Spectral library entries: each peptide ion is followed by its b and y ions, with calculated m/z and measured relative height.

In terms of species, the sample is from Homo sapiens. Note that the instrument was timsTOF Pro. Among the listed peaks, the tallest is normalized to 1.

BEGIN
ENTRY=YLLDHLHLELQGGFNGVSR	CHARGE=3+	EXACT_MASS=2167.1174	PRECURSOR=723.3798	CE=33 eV
    peak_mz  norm. int.         Ion
===================================
    277.155       0.550        b_2+
    340.180       0.470       y_6++
    390.239       0.510        b_3+
    397.201       0.631       y_8++
    418.241       0.315        y_4+
    446.737       0.436       b_7++
    461.230       0.477       y_9++
    503.279       0.584       b_8++
    505.266       0.302        b_4+
    517.773       0.403      y_10++
    532.284       0.570        y_5+
    567.801       0.725       b_9++
    624.343       0.537      b_10++
    638.836       0.383      y_12++
    642.325       0.282        b_5+
    679.352       0.322        y_6+
    688.372       0.477      b_11++
    707.365       0.597      y_13++
    716.883       0.322      b_12++
    736.374       0.443        y_7+
    755.409       0.376        b_6+
    793.395       1.000        y_8+
    818.928       0.329      b_14++
    832.437       0.584      y_15++
    875.949       0.597      b_15++
    889.950       0.738      y_16++
    892.468       0.289        b_7+
    904.460       0.309      b_16++
    921.454       0.638        y_9+
    946.492       0.564      y_17++
   1005.552       0.470        b_8+
   1034.538       0.329       y_10+
   1134.594       0.295        b_9+
   1163.580       0.416       y_11+
   1247.678       0.376       b_10+
END

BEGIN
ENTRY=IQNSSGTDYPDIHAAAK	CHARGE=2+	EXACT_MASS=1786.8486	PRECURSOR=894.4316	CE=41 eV
    peak_mz  norm. int.         Ion
===================================
    242.150       0.872        b_2+
    356.193       0.826        b_3+
    360.224       0.523        y_4+
    443.225       0.732        b_4+
    497.283       0.523        y_5+
    587.278       0.756        b_6+
    610.367       0.616        y_6+
    688.326       0.535        b_7+
    803.353       1.000        b_8+
    822.447       0.442        y_8+
    985.510       0.488        y_9+
   1100.537       0.802       y_10+
   1201.585       0.279       y_11+
   1432.670       0.419       y_14+
   1546.713       0.116       y_15+
END

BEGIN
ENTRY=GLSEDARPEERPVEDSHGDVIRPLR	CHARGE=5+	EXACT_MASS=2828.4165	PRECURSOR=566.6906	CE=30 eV
    peak_mz  norm. int.         Ion
===================================
    288.203       0.455        y_2+
    377.258       0.800       y_6++
    385.256       0.563        y_3+
    387.187       0.500        b_4+
    413.706       0.627       b_8++
    463.283       0.609       y_8++
    531.812       0.091       y_9++
    541.357       0.336        y_4+
    573.251       0.391        b_6+
    575.328       0.991      y_10++
    632.841       0.327      y_11++
    654.441       1.000        y_5+
    669.326       0.664      b_12++
    697.363       0.300      y_12++
    746.897       0.754      y_13++
    795.423       0.545      y_14++
    884.411       0.245      b_16++
   1088.499       0.655      b_20++
END

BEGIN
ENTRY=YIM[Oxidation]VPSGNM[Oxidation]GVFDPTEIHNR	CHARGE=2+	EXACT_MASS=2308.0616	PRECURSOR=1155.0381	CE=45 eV
    peak_mz  norm. int.         Ion
===================================
    424.190       0.393        b_3+
    426.221       0.215        y_3+
    523.258       0.430        b_4+
    539.305       0.523        y_4+
    668.347       0.411        y_5+
    707.343       0.103        b_6+
    764.365       0.533        b_7+
    769.395       0.365        y_6+
    866.448       1.000        y_7+
    981.475       0.486        y_8+
   1025.443       0.589        b_9+
   1128.543       0.439        y_9+
   1227.612       0.355       y_10+
   1431.669       0.505       y_12+
END

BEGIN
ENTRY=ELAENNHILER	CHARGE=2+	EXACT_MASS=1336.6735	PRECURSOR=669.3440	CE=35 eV
    peak_mz  norm. int.         Ion
===================================
    243.134       0.278        b_2+
    304.162       0.530        y_2+
    417.246       0.435        y_3+
    443.214       0.417        b_4+
    530.330       0.600        y_4+
    667.389       1.000        y_5+
    781.432       0.417        y_6+
    895.474       0.278        y_7+
    921.442       0.096        b_8+
   1024.517       0.104        y_8+
   1095.554       0.574        y_9+
   1163.569       0.139       b_10+
END

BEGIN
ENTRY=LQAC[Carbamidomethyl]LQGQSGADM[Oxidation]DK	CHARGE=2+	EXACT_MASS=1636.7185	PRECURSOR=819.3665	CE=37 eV
    peak_mz  norm. int.         Ion
===================================
    242.150       0.371        b_2+
    313.187       1.000        b_3+
    409.175       0.500        y_3+
    473.218       0.432        b_4+
    524.202       0.477        y_4+
    586.302       0.432        b_5+
    595.239       0.651        y_5+
    652.261       0.076        y_6+
    714.360       0.424        b_6+
    739.293       0.409        y_7+
    771.382       0.273        b_7+
    867.351       0.409        y_8+
    899.440       0.288        b_8+
    924.373       0.947        y_9+
    986.472       0.439        b_9+
   1052.431       0.076       y_10+
   1114.531       0.364       b_11+
   1165.515       0.280       y_11+
   1325.546       0.561       y_12+
   1396.583       0.227       y_13+
END

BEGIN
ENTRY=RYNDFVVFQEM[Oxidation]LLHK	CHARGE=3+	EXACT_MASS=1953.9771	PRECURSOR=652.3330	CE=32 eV
    peak_mz  norm. int.         Ion
===================================
    284.172       0.357        y_2+
    397.256       0.281        y_3+
    510.340       0.122        y_4+
    531.276       0.240       y_8++
    549.242       0.663        b_4+
    580.810       0.291       y_9++
    585.291       0.194       b_9++
    657.375       0.122        y_5+
    696.310       1.000        b_5+
    786.418       0.240        y_6+
    795.378       0.883        b_6+
    836.414       0.301      b_13++
    894.447       0.306        b_7+
    914.476       0.117        y_7+
   1041.515       0.117        b_8+
   1061.545       0.199        y_8+
END

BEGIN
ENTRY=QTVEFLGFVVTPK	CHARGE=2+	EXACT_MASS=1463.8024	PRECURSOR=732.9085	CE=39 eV
    peak_mz  norm. int.         Ion
===================================
    230.114       1.000        b_2+
    244.166       0.235        y_2+
    329.182       0.320        b_3+
    345.213       0.896        y_3+
    444.282       0.569        y_4+
    458.225       0.477        b_4+
    543.350       0.471        y_5+
    605.293       0.399        b_5+
    690.419       0.477        y_6+
    747.440       0.778        y_7+
    775.398       0.078        b_7+
    860.524       0.405        y_8+
   1007.592       0.353        y_9+
   1021.535       0.078        b_9+
   1136.635       0.144       y_10+
   1235.703       0.536       y_11+
END

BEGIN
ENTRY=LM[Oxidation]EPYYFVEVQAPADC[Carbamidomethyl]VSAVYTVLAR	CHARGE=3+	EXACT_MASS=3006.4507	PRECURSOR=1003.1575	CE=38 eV
    peak_mz  norm. int.         Ion
===================================
    359.240       0.692        y_3+
    390.169       0.555        b_3+
    458.309       0.094        y_4+
    487.222       0.094        b_4+
    490.282       0.231       y_9++
    559.356       0.555        y_5+
    619.832       0.590      y_11++
    650.285       0.205        b_5+
    722.420       0.727        y_6+
    761.390       1.000      y_14++
    796.909       0.615      y_15++
    813.349       0.436        b_6+
    821.488       0.641        y_7+
    860.938       0.863      y_16++
    892.525       0.376        y_8+
    910.472       0.504      y_17++
    960.417       0.624        b_7+
    974.993       0.837      y_18++
    979.557       0.342        y_9+
   1024.528       0.769      y_19++
   1059.486       0.547        b_8+
   1078.625       0.179       y_10+
   1098.062       0.624      y_20++
   1188.528       0.179        b_9+
   1287.597       0.359       b_10+
   1353.683       0.222       y_12+
   1374.173       0.436      y_24++
   1415.655       0.179       b_11+
   1424.720       0.427       y_13+
   1486.692       0.085       b_12+
   1521.773       0.196       y_14+
END

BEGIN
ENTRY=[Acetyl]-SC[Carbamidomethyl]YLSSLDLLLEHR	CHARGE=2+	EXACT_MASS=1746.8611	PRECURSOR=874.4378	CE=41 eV
    peak_mz  norm. int.         Ion
===================================
    290.081       0.870        b_2+
    312.178       0.209        y_2+
    441.220       0.270        y_3+
    453.144       0.817        b_3+
    554.305       0.452        y_4+
    566.228       1.000        b_4+
    653.260       0.974        b_5+
    667.389       0.200        y_5+
    740.292       0.087        b_6+
    780.473       0.539        y_6+
    895.500       0.548        y_7+
   1008.584       0.557        y_8+
   1081.487       0.183        b_9+
   1095.616       0.426        y_9+
   1182.648       0.365       y_10+
   1295.732       0.217       y_11+
END